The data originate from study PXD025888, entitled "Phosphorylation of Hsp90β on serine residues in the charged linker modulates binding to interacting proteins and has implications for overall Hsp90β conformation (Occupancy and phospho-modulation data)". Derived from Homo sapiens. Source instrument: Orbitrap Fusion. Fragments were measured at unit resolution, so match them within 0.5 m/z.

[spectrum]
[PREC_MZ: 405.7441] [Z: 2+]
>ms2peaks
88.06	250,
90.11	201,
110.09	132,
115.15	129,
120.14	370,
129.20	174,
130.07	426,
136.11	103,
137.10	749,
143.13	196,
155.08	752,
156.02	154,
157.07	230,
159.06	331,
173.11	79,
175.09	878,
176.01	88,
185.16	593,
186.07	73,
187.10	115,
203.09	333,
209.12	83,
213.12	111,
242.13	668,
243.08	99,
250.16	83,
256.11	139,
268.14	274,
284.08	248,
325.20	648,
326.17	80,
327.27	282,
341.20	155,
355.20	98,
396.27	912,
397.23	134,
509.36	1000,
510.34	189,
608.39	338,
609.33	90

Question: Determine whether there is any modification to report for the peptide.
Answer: Yes. On the peptide: a heavy SILAC label on K8.

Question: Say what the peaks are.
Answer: a1 88.06 | y1-H2O 137.10 | y1 155.08 | a2 175.09 | b2 203.09 | y2-H2O 250.16 | y2 268.14 | b3-H2O 284.08 | y3 325.20 | y4 396.27 | y5 509.36 | y5 M+1 510.34 | y6 608.39 | y6 M+1 609.33

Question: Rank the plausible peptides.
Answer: DSVLAGLK(+8.01)
P(correct): 0.99

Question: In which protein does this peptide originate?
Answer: eEF1A lysine and N-terminal methyltransferase (METTL13, Q8N6R0), residues 624 to 631.